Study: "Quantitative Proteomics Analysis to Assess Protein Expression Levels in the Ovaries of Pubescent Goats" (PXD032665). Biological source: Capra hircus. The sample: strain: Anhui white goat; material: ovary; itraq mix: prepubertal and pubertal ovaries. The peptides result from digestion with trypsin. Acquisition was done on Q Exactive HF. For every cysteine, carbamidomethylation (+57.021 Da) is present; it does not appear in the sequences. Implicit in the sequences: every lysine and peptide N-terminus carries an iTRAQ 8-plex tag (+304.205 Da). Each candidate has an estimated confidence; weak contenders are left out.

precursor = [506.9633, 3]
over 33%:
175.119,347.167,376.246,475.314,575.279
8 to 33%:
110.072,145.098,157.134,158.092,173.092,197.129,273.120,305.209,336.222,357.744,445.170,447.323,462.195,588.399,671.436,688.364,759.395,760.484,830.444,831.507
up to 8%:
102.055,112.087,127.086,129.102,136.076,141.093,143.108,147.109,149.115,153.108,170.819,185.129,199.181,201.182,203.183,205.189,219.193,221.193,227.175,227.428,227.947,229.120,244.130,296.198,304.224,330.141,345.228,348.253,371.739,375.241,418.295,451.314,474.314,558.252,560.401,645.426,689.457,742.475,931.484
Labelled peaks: 175.119 [y1 +R]; 347.167 [y3 +GD]; 462.195 [y4 +D]; 575.279 [y5 +L]; 688.364 [y6 +I]; 759.395 [y7 +A]; 830.444 [y8 +A]; 931.484 [y9 +T]; 376.246 [b1 +A]; 475.314 [b2 +V]; 588.399 [b3 +L]; 689.457 [b4 +T]; 760.484 [b5 +A]; 158.092 [y1-NH3]; 273.120 [y2-NH3]; 330.141 [y3-NH3]; 445.170 [y4-NH3]; 558.252 [y5-NH3]; 671.436 [b4-H2O]; 742.475 [b5-H2O]; 348.253 [a1]; 447.323 [a2]; 560.401 [a3]; 145.098 [internal-TA-CO]; 157.134 [internal-AI-CO]; 173.092 [internal-TA]; 185.129 [internal-AI]; 199.181 [internal-IL-CO]; 227.175 [internal-IL]; 229.120 [internal-LD]; 244.130 [internal-TAA]; 112.087 [immonium R-NH3]
Proposed sequence: AVLTAAILDGDR
Certainty: 0.99
PTMs: only the fixed ones
Monoisotopic mass: 1517.8720 Da
Explained intensity: 76%
Bond coverage: 10 of 11
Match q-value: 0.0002
Order not shown by the fragments: G10-D11